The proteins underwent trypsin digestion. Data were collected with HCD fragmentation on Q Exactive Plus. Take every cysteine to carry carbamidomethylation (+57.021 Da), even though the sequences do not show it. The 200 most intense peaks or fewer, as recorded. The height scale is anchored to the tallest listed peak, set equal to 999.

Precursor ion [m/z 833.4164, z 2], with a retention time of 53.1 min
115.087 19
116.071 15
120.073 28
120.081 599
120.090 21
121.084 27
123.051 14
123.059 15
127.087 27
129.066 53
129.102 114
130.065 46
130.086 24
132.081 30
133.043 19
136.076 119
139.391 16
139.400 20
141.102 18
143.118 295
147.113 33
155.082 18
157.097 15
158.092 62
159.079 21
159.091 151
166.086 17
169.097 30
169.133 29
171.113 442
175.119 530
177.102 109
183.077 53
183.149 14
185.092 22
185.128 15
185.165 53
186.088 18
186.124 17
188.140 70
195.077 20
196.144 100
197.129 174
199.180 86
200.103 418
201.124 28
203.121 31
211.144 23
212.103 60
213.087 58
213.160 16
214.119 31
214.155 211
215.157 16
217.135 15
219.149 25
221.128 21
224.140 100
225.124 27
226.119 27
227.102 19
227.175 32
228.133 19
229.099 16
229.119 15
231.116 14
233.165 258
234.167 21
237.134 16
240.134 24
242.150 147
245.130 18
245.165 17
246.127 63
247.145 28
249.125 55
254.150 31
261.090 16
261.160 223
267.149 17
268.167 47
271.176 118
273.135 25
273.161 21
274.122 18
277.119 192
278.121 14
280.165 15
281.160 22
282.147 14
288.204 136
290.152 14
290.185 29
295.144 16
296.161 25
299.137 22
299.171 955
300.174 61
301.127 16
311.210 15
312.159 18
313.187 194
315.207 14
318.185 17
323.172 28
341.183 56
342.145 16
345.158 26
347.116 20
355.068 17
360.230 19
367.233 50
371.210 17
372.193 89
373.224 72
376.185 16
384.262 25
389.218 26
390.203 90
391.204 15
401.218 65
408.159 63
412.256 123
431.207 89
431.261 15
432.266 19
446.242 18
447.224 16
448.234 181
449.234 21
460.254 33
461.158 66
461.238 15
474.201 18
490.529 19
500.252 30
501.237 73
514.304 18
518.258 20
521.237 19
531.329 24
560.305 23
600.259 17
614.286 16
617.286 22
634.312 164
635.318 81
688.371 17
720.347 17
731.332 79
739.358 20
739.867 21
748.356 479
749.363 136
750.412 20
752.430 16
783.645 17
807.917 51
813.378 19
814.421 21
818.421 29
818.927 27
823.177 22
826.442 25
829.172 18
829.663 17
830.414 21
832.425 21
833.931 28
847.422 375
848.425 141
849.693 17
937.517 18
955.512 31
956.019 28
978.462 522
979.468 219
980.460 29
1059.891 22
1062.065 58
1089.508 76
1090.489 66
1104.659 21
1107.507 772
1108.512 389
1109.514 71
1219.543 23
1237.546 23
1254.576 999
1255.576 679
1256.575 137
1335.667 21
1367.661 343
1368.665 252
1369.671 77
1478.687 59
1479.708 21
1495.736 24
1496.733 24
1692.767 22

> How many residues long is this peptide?
13 residues.

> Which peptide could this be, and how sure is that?
* VAQLFEMVNWCIR | 99%

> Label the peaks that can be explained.
120.081 imm. F, 121.084 imm. F iso1, 133.043 imm. C(cam), 143.118 a2, 158.092 y1-NH3, 159.091 imm. W, 171.113 b2, 175.119 y1, 186.124 int VN-CO, 200.103 int AQ, 203.121 int MV-CO, 214.119 int VN, 214.155 int QL-CO, 215.157 int QL-CO iso1, 231.116 int MV, 233.165 int LF-CO, 234.167 int LF-CO iso1, 242.150 int QL, 246.127 int CI-CO, 249.125 int FE-CO, 261.090 int EM, 261.160 int LF, 271.176 a3, 273.135 int NW-CO, 274.122 int CI, 277.119 int FE, 278.121 int FE iso1, 281.160 b3-H2O, 282.147 b3-NH3, 288.204 y2, 299.171 b3, 300.174 b3 iso1, 301.127 int NW, 313.187 int AQL, 345.158 int MVN, 347.116 int WC, 372.193 int LFE-H2O, 384.262 a4, 389.218 int QLF, 390.203 int LFE, 391.204 int LFE iso1, 408.159 int FEM, 412.256 b4, 431.207 y3-NH3, 448.234 y3, 449.234 y3 iso1, 460.254 int AQLF, 461.158 int NWC, 474.201 int EMVN, 518.258 int QLFE, 617.286 y4-NH3, 634.312 y4, 635.318 y4 iso1, 688.371 b6, 731.332 y5-NH3, 739.358 y11-H2O^2, 748.356 y5, 749.363 y5 iso1, 847.422 y6, 848.425 y6 iso1, 978.462 y7, 979.468 y7 iso1, 1090.489 y8-NH3, 1107.507 y8, 1108.512 y8 iso1, 1109.514 y8 iso2, 1237.546 y9-NH3, 1254.576 y9, 1255.576 y9 iso1, 1256.575 y9 iso2, 1367.661 y10, 1368.665 y10 iso1, 1369.671 y10 iso2, 1478.687 y11-NH3

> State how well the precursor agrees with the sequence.
Computed m/z 833.4156, giving +0.9 ppm error.

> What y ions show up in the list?
y1, y2, y3, y4, y5, y6, y7, y8, y9 and y10.

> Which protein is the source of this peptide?
Cytochrome C (F7D13_15300, A0ABX6EMV4, Methylocystis rosea), residues 84 to 96 (not unique: other genes encoding it, 1).